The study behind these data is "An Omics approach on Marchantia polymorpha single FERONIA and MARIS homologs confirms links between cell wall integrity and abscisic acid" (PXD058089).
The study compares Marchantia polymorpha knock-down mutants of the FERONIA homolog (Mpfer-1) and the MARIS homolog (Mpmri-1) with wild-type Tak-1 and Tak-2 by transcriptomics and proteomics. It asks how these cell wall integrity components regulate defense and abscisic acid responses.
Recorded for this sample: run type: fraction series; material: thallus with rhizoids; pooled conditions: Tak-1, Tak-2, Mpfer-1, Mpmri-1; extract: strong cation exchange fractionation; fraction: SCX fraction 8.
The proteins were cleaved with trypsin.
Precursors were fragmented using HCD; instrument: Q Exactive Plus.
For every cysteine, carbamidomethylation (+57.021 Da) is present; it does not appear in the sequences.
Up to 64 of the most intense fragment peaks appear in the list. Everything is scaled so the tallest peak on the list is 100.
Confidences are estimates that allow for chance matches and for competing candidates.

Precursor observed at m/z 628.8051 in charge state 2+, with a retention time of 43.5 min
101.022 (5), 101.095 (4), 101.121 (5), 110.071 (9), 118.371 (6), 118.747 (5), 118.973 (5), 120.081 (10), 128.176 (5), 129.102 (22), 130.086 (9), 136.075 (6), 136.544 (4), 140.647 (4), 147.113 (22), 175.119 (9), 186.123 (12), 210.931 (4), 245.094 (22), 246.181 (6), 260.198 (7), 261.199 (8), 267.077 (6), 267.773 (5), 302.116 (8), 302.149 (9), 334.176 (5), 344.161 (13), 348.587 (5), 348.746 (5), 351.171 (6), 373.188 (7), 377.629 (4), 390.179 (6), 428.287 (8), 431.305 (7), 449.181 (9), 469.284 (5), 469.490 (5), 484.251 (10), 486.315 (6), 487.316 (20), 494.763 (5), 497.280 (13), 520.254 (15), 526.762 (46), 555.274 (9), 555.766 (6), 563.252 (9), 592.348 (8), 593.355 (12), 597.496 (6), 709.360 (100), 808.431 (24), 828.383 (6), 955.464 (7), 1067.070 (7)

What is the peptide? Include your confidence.
FGPM[Oxidation]VPDGGHVK
Estimated confidence: fairly confident

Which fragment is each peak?
147.113 (y_1), 246.181 (y_2), 497.280 (y_5), 709.360 (y_7), 808.431 (y_8), 955.464 (y_9), 526.762 (y_10++), 555.274 (y_11++), 302.149 (b_3), 449.181 (b_4), 129.102 (y_1-H2O), 130.086 (y_1-NH3), 494.763 (y_10-CH4SO++), 484.251 (b_5-CH4SO), 245.094 (int PM[Oxidation]), 302.116 (int GPM[Oxidation]), 344.161 (int PM[Oxidation]V), 563.252 (int PDGGHV), 110.071 (imm(H)), 120.081 (imm(F))